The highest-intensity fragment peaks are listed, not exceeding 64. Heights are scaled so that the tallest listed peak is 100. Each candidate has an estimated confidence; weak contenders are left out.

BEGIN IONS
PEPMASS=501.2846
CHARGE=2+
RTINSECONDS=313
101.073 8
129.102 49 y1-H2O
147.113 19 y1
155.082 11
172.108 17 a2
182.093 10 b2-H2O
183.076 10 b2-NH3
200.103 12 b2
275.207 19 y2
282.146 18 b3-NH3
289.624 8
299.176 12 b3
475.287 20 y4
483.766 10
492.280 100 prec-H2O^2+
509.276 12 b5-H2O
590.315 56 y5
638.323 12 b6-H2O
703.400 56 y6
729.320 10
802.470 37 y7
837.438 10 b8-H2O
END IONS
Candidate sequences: {"QAVIDEAKK": "secure, 99%"}
Precursor mass error: -0.7 ppm
Matched intensity: 91%
Backbone bonds with an ion: 6 of 8
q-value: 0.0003
Protein match: Uroporphyrinogen decarboxylase (URO-D) domain-containing protein (CPZ25_017860, A0A4P9CBX7)
Organism: Eubacterium maltosivorans
Observed mass: 1000.555 Da
Order not shown by the fragments: Q1-A2, E6-A7

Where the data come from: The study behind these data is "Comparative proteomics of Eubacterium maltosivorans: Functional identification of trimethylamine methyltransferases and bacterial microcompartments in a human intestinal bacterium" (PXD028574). Source organism: Eubacterium maltosivorans. Digestion protease: trypsin. Acquisition: HCD on Orbitrap Exploris 480.